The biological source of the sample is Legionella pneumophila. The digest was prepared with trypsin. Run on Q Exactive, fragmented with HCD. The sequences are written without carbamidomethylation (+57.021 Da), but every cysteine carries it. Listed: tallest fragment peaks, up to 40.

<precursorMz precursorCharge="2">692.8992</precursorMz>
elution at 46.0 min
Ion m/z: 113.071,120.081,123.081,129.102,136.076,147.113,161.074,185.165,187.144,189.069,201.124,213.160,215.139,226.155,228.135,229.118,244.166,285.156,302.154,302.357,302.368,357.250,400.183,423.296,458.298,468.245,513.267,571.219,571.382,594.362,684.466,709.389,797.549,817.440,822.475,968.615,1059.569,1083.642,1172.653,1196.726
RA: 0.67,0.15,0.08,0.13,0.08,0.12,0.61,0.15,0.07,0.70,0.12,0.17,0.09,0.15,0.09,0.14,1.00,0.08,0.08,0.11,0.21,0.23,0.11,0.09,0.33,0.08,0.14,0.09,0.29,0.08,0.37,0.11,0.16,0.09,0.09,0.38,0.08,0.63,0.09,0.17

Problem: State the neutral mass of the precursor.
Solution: The neutral mass is 1383.784 Da, from (m/z − 1.00728) × 2.

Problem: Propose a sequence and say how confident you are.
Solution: GMIDGNLLITLPK
Reliability: 99%

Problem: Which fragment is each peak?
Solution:
129.102  y1-H2O
147.113  y1
161.074  a2
187.144  internal IT-CO
189.069  b2
201.124  internal ID-CO
215.139  internal IT
226.155  y2-H2O
228.135  internal NL
229.118  internal ID
244.166  y2
285.156  internal GNL
302.154  b3
357.250  y3
400.183  internal IDGN
458.298  y4
571.219  b6-NH3
571.382  y5
684.466  y6
797.549  y7
968.615  y9
1083.642  y10
1196.726  y11

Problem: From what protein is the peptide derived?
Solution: DUF945 domain-containing protein (JBK99_07375, A0A4V4P5E0), residues 362 to 374; the same sequence is also encoded elsewhere (other genes: 6).

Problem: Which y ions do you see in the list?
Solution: y1, y2, y3, y4, y5, y6, y7, y9, y10 and y11.